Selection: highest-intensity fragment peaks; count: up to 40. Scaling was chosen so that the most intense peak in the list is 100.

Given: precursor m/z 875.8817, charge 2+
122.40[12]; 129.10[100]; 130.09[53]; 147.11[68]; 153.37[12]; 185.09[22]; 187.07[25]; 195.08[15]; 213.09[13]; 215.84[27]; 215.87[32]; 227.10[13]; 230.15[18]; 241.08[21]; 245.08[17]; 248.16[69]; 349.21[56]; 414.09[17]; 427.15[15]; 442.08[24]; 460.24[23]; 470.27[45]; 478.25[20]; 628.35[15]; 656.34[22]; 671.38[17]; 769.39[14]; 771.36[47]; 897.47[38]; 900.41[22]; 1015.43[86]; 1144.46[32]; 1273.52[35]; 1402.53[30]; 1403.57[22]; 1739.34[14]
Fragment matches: 147.11 -> y1 +K, 248.16 -> y2 +T, 349.21 -> y3 +T, 478.25 -> y4 +E, 470.27 -> b4, 656.34 -> b6 +GE, 771.36 -> b7 +D, 900.41 -> b8 +E, 1015.43 -> b9 +D, 1144.46 -> b10 +E, 1273.52 -> b11 +E, 1402.53 -> b12 +E, 129.10 -> y1-H2O, 130.09 -> y1-NH3, 230.15 -> y2-H2O, 460.24 -> y4-H2O, 187.07 -> internal-EG, 245.08 -> internal-ED
Matches:
* RALEGEDEDEEETTK: 0.99
PTMs: none
Elemental formula: C69H111N19O34
Monoisotopic mass: 1749.7541 Da
Bond coverage: 10 of 14
Neutral mass: 1749.749 Da
Order not shown by the fragments: R1-E4, G5-E6

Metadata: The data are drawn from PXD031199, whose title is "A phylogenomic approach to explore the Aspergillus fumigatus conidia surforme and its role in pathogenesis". Experimental condition: material: conidial surface peptides (trypsin shaving); medium: potato dextrose agar. Enzymatic digestion was performed using trypsin. Mass spectrometer used: Q Exactive HF.